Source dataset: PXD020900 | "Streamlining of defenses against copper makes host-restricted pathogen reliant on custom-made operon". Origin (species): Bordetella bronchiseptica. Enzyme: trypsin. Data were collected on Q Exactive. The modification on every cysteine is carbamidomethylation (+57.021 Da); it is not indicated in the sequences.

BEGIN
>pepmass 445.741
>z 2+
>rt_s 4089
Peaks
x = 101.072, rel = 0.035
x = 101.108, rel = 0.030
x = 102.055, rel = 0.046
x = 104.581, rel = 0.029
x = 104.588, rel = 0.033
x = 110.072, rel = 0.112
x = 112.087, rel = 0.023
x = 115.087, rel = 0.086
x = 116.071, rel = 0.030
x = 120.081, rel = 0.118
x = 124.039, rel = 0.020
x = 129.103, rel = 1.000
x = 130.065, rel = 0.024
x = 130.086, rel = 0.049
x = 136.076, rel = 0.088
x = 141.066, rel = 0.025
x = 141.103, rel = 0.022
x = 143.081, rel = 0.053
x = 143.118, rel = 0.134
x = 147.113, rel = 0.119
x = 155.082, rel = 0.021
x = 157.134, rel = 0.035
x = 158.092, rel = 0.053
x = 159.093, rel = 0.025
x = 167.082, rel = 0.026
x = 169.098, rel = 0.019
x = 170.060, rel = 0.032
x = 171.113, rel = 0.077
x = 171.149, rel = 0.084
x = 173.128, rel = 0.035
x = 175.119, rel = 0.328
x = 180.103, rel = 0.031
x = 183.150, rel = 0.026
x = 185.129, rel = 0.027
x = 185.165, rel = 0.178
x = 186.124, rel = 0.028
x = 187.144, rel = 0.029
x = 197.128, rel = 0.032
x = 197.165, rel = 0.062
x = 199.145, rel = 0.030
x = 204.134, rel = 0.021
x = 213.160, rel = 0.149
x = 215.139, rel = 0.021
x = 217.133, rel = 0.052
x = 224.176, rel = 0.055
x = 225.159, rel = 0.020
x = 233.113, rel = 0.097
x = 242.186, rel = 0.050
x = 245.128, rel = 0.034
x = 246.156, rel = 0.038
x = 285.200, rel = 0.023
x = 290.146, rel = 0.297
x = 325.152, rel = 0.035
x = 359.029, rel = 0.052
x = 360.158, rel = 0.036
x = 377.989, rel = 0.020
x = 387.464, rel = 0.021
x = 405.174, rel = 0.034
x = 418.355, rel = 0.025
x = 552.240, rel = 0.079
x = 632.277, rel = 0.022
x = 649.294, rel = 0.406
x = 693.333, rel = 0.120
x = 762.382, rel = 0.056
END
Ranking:
1. KLPFDDR: confident, 99%
PTMs: none | Molecular formula: C40H63N11O12 | Intensity explained: 32% | Bond coverage: 6 of 6 | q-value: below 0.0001 | Protein match: Multifunctional fusion protein (murE, A0ABR4R9Y4) | Location: 489-495 | Neutral mass: 889.467 Da
Peak identities: [(649.29, "y5"), (175.12, "y1"), (290.15, "y2"), (120.08, "F immonium"), (552.24, "y4"), (762.38, "y6"), (224.18, "b2-H2O"), (158.09, "y1-NH3"), (242.19, "b2"), (360.16, "internal-PFD"), (325.15, "y5(2+)"), (405.17, "y3"), (101.11, "a1"), (112.09, "R-NH3 immonium"), (225.16, "b2-NH3")]